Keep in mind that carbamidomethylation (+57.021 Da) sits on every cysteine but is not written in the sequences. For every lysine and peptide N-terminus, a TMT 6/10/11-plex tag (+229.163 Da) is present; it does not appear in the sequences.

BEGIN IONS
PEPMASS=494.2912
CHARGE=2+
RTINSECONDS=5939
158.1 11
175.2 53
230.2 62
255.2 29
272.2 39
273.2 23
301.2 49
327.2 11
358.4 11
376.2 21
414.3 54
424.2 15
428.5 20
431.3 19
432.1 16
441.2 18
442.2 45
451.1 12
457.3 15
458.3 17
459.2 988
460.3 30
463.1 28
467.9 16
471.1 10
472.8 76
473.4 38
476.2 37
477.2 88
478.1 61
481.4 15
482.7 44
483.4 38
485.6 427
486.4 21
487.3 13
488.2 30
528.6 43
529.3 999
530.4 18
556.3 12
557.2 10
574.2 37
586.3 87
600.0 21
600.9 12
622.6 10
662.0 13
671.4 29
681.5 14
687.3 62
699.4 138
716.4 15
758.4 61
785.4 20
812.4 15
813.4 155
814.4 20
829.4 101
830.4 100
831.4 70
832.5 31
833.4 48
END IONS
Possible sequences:
1) ALDGLNR (prob. 99%)
Bond coverage: 6 of 6
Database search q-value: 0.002
Protein: 3-alpha-hydroxysteroid dehydrogenase (Akr1c9, P23457)
Protein positions: 295-301
Neutral mass: 986.568 Da
Stretches of unproven order: none
Marked peaks:
ion	m/z
y1	175.2
y4	459.2
y4^2	230.2
y5	574.2
y6	687.3
b1	301.2
b2	414.3
b3	529.3
b4	586.3
b5	699.4
b6	813.4
y2-NH3	272.2
y4-NH3	442.2
a5	671.4
precursor-H2O^2	485.6
y4 iso1	460.3
b3 iso1	530.4
b6 iso1	814.4

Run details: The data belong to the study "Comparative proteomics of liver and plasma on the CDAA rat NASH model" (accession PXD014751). This sample is of Rattus norvegicus origin. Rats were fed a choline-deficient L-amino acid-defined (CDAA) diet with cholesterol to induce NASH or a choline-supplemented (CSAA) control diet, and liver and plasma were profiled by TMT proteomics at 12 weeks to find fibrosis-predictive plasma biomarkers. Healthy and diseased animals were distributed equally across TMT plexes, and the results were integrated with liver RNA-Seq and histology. Sample conditions: strain: Han Wistar (RjHan:WI); time: 12 weeks on diet; diet: CDAA and CSAA animals mixed in one TMT plex. Digestion was done with trypsin. The fragmentation method was CID, and the measurements were made on Orbitrap Fusion Lumos. Low-resolution MS/MS; allow 0.5 m/z on fragment masses.